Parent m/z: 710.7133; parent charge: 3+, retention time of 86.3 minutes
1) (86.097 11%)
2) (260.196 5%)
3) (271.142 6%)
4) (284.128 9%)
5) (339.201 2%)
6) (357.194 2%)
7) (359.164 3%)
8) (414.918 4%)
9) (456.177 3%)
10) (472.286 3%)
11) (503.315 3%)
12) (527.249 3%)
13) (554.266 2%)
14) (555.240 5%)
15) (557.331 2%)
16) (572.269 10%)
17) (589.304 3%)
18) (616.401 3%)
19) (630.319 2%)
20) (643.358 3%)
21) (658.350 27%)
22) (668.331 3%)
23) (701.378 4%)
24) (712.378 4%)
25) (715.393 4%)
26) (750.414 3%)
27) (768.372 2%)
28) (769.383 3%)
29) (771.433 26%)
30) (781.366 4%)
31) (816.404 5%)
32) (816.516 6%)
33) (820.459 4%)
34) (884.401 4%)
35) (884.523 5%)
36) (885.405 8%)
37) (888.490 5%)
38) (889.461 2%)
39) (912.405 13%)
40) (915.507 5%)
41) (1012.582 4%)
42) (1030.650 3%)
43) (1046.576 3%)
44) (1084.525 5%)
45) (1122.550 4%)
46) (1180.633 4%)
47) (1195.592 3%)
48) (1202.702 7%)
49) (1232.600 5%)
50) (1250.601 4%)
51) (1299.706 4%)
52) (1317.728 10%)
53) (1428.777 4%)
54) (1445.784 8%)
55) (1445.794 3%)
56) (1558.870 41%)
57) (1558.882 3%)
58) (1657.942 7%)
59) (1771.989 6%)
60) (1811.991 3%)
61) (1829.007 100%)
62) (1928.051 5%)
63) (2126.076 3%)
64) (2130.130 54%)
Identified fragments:
1829.01: y17
2130.13: parent
1558.87: y14
771.43: y14-NH3(2+)
86.10: immonium L/I
1317.73: y12
572.27: b6
284.13: b3-H2O
1445.78: y13
1202.70: y11
1657.94: y15
271.14: internal VGN
816.52: y7
1771.99: y16
1928.05: y18
555.24: b6-NH3
260.20: y2
1428.78: y13-NH3
820.46: y15-H2O(2+)
1299.71: y12-H2O
1811.99: y17-NH3
503.32: y4
616.40: y5
668.33: b7-NH3
456.18: b5-NH3
1030.65: y9
643.36: y18(3+)
554.27: b6-H2O
Call: DSVGNVLQDGDTITVIKDLK
Est. probability: 99%
Modified residues: none
Elemental formula: C91H156N24O34
Calculated mass: 2129.1216 Da
Error: -1.6 ppm
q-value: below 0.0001
Neutral mass: 2129.118 Da
Residues whose order the peaks leave open: D1-S2, G10-D11, T12-I13, T14-V15, K17-D18, L19-K20

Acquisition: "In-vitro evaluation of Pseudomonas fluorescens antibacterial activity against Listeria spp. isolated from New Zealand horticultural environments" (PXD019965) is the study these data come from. Sample from Pseudomonas fluorescens. Sample conditions: material: cells; medium: BHI broth; time: 24 h growth; extract: whole-cell lysate, tryptic digest. Digestion: trypsin. Data acquired on TripleTOF 6600.